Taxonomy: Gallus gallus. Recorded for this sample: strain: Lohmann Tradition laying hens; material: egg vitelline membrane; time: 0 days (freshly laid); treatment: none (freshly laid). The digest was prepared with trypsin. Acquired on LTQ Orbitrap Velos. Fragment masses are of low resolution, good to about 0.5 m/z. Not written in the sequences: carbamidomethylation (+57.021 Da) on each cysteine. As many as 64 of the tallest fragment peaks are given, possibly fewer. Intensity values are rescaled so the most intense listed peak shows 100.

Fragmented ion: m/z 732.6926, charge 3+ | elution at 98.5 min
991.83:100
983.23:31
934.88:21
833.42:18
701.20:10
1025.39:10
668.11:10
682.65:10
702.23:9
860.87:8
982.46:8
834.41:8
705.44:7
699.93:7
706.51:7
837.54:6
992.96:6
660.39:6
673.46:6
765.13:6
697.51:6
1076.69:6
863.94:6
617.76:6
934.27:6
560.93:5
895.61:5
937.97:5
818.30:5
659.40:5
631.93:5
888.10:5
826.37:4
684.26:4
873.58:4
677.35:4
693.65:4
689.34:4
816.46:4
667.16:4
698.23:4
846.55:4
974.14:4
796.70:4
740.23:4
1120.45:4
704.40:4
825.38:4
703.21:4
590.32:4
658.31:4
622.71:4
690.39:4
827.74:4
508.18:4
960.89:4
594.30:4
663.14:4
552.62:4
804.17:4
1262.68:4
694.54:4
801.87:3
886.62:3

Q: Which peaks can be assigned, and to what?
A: y4 508.18 | y7 833.42 | y9 1120.45 | y9²⁺ 560.93 | y14²⁺ 860.87 | y15²⁺ 934.88 | y16²⁺ 991.83 | b7 846.55 | b9 1076.69 | b10 1262.68 | b11²⁺ 682.65 | b17²⁺ 1025.39 | y6-H2O 701.20 | y7 13C 834.41

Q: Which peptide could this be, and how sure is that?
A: TINFEKLTEWTNPNTMEK
Est. probability: 0.99